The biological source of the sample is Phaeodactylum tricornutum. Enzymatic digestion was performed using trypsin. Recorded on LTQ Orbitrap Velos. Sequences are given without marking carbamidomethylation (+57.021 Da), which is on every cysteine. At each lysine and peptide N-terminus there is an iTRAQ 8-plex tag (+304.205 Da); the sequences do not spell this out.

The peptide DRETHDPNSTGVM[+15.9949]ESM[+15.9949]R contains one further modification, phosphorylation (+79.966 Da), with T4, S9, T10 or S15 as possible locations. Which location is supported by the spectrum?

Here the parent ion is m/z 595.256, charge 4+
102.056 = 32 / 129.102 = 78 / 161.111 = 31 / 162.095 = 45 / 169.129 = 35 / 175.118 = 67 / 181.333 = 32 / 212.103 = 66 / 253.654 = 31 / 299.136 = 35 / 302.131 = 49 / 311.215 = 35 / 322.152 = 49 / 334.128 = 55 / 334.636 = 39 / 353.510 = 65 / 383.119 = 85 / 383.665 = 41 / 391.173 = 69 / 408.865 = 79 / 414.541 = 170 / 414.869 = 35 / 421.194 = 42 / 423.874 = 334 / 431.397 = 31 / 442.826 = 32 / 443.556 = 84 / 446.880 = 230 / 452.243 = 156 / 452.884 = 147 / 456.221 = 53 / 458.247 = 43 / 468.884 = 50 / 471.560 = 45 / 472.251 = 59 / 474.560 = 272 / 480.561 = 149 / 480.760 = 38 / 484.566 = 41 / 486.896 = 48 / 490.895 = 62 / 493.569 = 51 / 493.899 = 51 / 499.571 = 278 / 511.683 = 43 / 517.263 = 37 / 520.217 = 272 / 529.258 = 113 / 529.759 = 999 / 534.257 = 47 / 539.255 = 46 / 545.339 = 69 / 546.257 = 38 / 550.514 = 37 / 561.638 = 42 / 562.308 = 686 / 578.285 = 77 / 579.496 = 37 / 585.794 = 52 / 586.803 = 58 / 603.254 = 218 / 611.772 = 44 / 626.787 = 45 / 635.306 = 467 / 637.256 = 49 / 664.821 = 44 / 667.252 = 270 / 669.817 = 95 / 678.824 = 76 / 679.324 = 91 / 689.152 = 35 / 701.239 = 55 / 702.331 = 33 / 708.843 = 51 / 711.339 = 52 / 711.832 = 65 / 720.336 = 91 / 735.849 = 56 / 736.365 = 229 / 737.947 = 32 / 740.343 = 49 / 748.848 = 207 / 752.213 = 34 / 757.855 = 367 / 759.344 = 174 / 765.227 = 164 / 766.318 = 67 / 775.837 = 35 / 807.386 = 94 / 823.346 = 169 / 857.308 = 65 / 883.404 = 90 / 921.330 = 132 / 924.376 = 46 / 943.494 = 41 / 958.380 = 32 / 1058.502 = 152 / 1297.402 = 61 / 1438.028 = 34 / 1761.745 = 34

The signal assigned to b(11)++ at 757.855, y(5)+ at 765.227 and b(12)++ at 807.386 is compatible with S15 and not with T10. What is seen for b(9)+++ at 452.884, b(11)++ at 757.855 and y(5)+ at 765.227 fits S15 and does not fit S9. Take b(6)++ at 529.759, b(8)++ at 635.306 and b(11)++ at 757.855: this evidence fits S15 and not T4. The modified site is S15, giving DRETHDPNSTGVM[+15.9949]ES[+79.9663]M[+15.9949]R.

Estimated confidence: firm, 99%
Assigned peaks:
175.118 y(1)+
322.152 y(2)+
765.227 y(5)+
383.119 y(5)++
511.683 y(8)++
943.494 b(5)+
472.251 b(5)++
1058.502 b(6)+
529.759 b(6)++
353.510 b(6)+++
578.285 b(7)++
635.306 b(8)++
423.874 b(8)+++
678.824 b(9)++
452.884 b(9)+++
757.855 b(11)++
807.386 b(12)++
391.173 y(3)-H3PO4+
520.217 y(4)-H3PO4+
667.252 y(5)-H3PO4+
334.128 y(5)-H3PO4++
766.318 y(6)-H3PO4+
383.665 y(6)-H3PO4++
823.346 y(7)-H3PO4+
924.376 y(8)-H3PO4+
626.787 b(8)-NH3++
669.817 b(9)-H2O++
720.336 b(10)-H2O++
748.848 b(11)-H2O++
212.103 internal PN
299.136 internal PNS
102.056 Imm-E
679.324 b(9)++ iso1